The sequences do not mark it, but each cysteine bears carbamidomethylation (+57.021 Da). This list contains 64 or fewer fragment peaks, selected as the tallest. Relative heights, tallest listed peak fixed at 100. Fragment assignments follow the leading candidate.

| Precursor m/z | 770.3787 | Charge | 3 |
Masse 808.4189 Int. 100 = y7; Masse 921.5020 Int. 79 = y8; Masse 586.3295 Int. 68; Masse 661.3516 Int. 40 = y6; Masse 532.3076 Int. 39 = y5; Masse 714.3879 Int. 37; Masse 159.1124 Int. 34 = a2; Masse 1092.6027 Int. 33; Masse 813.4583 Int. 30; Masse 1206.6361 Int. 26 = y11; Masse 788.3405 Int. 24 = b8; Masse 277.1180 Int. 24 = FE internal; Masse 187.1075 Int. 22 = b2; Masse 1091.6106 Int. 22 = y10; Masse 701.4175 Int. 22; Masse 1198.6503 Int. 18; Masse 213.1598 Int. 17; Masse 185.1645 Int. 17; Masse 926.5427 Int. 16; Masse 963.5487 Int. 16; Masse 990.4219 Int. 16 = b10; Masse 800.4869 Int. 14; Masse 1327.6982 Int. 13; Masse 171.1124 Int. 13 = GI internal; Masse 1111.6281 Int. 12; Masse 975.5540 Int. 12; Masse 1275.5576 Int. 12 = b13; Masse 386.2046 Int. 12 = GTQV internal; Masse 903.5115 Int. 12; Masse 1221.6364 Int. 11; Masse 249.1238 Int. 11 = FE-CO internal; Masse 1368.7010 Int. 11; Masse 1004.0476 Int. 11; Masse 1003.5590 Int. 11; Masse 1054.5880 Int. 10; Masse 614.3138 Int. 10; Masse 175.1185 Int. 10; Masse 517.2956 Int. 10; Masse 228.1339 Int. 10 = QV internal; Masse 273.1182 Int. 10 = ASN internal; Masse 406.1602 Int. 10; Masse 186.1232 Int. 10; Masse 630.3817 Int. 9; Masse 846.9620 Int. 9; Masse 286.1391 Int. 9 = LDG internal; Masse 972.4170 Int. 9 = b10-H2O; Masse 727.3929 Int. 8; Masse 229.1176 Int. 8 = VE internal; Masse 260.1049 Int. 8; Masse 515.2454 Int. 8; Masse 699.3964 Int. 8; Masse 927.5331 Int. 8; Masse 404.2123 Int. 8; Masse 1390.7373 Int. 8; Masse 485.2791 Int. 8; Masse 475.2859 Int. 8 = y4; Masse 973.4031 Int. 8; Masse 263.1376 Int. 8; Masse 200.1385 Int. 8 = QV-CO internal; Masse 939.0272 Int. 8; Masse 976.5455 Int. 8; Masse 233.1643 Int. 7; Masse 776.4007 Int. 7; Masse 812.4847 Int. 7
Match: SVEEASNAMALDGIIFEGTQVK (very likely, 90%)
Elemental formula: C99H161N25O36S
Explained intensity: 48%
Bonds covered: 11 of 21
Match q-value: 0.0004
Measured neutral mass: 2308.114 Da
Residues the ladder does not order: S1-V2, E3-A8, M9-A10, T19-K22

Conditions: Taxon: Nicotiana benthamiana. Recorded for this sample: material: leaf; treatment: AZD-8055 (TOR inhibitor); dose: 10 µM. The protease used was trypsin. Instrument used: Q Exactive. Fragmentation used: HCD.